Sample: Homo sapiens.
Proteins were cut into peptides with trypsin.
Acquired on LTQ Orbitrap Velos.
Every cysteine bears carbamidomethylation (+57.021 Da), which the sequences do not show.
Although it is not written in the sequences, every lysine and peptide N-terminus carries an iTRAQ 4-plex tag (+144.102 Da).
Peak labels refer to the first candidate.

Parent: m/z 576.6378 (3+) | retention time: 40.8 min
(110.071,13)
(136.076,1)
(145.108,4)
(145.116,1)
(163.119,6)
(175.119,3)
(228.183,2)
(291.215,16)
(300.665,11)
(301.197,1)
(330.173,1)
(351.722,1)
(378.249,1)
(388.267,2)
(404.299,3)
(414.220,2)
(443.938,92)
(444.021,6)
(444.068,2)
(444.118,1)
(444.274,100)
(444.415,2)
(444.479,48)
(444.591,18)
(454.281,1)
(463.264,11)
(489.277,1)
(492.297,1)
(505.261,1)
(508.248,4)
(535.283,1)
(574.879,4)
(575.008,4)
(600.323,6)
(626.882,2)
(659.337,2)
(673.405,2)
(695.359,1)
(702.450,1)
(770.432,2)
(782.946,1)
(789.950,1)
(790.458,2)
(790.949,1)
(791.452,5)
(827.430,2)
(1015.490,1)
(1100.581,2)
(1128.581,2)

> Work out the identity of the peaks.
110.07 (immonium H) | 145.11 (tag ion) | 291.22 (y(1)) | 300.67 (y(4)^2) | 330.17 (b(4)^2) | 414.22 (b(6)^2) | 463.26 (y(3)) | 508.25 (b(8)^2) | 535.28 (y(9)^2) | 600.32 (y(4)) | 659.34 (b(4)) | 770.43 (y(6)) | 827.43 (b(6)) | 1015.49 (b(8)) | 1100.58 (a(9)) | 1128.58 (b(9))

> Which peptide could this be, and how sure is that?
RDGWPAMGIHGDK (confidence 99%)